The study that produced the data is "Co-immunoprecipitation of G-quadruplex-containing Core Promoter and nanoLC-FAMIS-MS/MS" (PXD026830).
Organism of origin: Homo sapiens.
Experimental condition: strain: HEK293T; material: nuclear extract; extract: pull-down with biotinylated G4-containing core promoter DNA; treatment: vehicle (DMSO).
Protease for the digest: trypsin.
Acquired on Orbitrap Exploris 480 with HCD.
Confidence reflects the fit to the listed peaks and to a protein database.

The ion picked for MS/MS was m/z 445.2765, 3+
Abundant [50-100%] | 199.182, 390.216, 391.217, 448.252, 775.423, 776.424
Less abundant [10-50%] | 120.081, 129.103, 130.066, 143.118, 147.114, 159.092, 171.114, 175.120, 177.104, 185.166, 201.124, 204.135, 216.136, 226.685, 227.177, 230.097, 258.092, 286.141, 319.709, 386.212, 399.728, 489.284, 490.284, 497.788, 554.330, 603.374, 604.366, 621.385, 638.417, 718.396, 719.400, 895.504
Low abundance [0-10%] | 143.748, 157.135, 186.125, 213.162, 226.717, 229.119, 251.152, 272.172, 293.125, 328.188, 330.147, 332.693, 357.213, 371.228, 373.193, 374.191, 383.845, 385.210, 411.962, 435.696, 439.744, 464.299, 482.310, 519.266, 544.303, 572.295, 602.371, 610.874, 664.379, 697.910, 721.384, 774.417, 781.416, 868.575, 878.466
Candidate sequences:
#1 LLLVPC(+57.02)PPLRR | secure, 99%
Modified residues: carbamidomethylation on C6
Molecular formula: C61H108N18O13S
Matched intensity: 37%
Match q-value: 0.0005
From protein: ATPase family gene 2 protein homolog B (AFG2B, Q9BVQ7)
Protein's organism: Homo sapiens
Measured neutral mass: 1332.808 Da
Explained peaks: y1 = 175.120, a2 = 199.182, b2 = 227.177, y5²⁺ = 319.709, y6-NH3²⁺ = 391.217, y6²⁺ = 399.728, y7-NH3²⁺ = 439.744, y7²⁺ = 448.252, int PPLR = 464.299, y8-NH3²⁺ = 489.284, y8²⁺ = 497.788, y9²⁺ = 554.330, y10-NH3²⁺ = 602.371, y10²⁺ = 610.874, y5-NH3 = 621.385, y5 = 638.417, int PC(+57.02)PPLR = 721.384, y6-NH3 = 781.416, y7-NH3 = 878.466, y7 = 895.504